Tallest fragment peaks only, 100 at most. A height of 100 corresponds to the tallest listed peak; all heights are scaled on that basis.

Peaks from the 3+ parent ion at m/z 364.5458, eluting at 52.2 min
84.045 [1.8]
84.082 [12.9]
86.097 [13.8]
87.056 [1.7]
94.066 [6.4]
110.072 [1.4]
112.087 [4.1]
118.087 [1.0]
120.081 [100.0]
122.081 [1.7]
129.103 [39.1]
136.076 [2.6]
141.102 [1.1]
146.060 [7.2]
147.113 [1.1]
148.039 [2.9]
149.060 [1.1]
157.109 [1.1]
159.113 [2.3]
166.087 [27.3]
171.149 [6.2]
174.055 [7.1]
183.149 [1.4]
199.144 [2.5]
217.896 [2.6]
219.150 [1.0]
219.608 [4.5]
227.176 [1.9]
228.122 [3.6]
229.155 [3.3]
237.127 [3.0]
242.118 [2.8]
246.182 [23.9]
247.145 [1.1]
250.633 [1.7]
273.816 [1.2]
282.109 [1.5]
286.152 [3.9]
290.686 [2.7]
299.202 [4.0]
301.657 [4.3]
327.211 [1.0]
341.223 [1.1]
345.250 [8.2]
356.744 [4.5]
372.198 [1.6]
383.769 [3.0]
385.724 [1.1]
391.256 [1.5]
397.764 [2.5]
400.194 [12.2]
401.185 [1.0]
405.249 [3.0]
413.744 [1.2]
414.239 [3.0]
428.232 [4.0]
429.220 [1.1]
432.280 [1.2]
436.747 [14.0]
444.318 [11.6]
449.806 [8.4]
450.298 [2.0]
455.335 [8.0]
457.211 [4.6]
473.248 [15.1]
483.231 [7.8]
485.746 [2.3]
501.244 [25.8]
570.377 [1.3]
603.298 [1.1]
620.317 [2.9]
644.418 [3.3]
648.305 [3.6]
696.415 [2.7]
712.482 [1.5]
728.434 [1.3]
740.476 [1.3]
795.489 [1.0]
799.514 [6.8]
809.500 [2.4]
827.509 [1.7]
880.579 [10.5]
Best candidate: RENTFVVKV
Assignment confidence: secure, 99%
Chemical formula: C49H82N14O14 | Calculated mass: 1090.6135 Da | Share of listed intensity explained: 50% | Taxon: Homo sapiens
Peak assignments: 118.087 y1 | 246.182 y2 | 345.250 y3 | 444.318 y4 | 286.152 b2 | 400.194 b3 | 501.244 b4 | 648.305 b5 | 229.155 y2-NH3 | 483.231 b4-H2O | 242.118 b4-H2O 2+ | 372.198 a3 | 473.248 a4 | 620.317 a5 | 171.149 int VV-CO | 199.144 int VV | 219.150 int FV-CO | 247.145 int FV | 84.045 immonium E-H2O | 84.082 immonium K-NH3 | 87.056 immonium N | 112.087 immonium R-NH3 | 120.081 immonium F

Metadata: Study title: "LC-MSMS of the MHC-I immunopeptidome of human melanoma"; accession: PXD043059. Taxon: Homo sapiens. Conditions of this sample: extract: MHC class I immunoprecipitated peptides. Proteolytic digestion was not part of the sample preparation. Acquisition was done on orbitrap.